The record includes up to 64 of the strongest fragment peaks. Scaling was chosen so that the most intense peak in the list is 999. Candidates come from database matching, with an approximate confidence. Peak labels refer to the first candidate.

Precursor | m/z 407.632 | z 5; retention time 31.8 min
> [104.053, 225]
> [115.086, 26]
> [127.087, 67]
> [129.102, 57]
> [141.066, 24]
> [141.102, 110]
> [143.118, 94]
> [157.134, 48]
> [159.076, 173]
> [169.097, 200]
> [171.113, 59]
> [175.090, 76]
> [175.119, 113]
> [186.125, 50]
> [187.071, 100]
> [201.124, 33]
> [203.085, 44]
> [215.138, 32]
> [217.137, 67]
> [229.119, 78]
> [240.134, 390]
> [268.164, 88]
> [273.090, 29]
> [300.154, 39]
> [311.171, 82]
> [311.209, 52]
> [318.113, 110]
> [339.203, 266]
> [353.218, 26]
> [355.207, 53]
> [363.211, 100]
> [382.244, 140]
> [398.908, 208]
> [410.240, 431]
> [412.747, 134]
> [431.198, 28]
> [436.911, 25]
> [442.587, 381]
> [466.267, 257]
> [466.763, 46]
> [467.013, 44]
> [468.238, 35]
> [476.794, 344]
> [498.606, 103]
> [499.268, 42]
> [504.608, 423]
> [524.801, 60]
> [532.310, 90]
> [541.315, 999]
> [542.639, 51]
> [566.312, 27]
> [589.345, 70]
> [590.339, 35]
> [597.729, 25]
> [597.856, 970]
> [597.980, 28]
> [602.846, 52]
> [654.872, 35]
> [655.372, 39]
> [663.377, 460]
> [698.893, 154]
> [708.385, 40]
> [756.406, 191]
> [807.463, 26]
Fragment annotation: 541.315 [y_9++], 597.856 [y_10++], 663.377 [y_11++], 410.240 [b_5], 504.608 [y_13+++], 240.134 [APA internal], 442.587 [y_11+++], 476.794 [y_8++], 339.203 [b_4], 466.267 [y_12+++], 104.053 [immonium M], 398.908 [y_10+++], 169.097 [AP internal], 756.406 [y_13++], 159.076 [DA-CO internal], 698.893 [y_12++], 382.244 [a_5], 412.747 [y_7++], 175.119 [y_1], 318.113 [DAM internal], 141.102 [AP-CO internal], 363.211 [y_6++], 187.071 [DA internal], 143.118 [a_2], 532.310 [y_9-H2O++], 268.164 [b_3], 311.171 [APAA internal], 229.119 [LD internal], 175.090 [AM-CO internal], 589.345 [y_10-NH3++], 171.113 [b_2], 311.209 [a_4], 203.085 [AM internal], 708.385 [y_6-NH3], 300.154 [ALD internal], 201.124 [LS internal], 431.198 [LDAM internal], 807.463 [y_7-NH3], 353.218 [PAAL internal]
Possible peptides:
1) VAPAALDAMIEKVGLSHRR: 99%
Chemical formula: C88H152N28O25S
Share of listed intensity explained: 88%
Cleavages seen: 13 of 18
Source protein: ABC transporter related (Amuc_0335, B2UMW8)
Position in protein: 119-137
Order not fixed by the main ion series: V1-A2, G14-R18

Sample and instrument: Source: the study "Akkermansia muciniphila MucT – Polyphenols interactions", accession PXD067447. The material is from Akkermansia muciniphila ATCC BAA-835. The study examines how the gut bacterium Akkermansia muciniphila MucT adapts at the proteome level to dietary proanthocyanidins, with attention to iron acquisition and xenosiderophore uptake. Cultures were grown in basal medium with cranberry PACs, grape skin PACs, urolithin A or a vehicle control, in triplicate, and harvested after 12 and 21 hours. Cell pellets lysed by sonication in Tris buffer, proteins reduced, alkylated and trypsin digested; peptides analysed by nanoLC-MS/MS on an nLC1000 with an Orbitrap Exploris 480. Peptides were produced with trypsin as the protease. The instrument in this experiment was Orbitrap Exploris 480; ions were fragmented by HCD.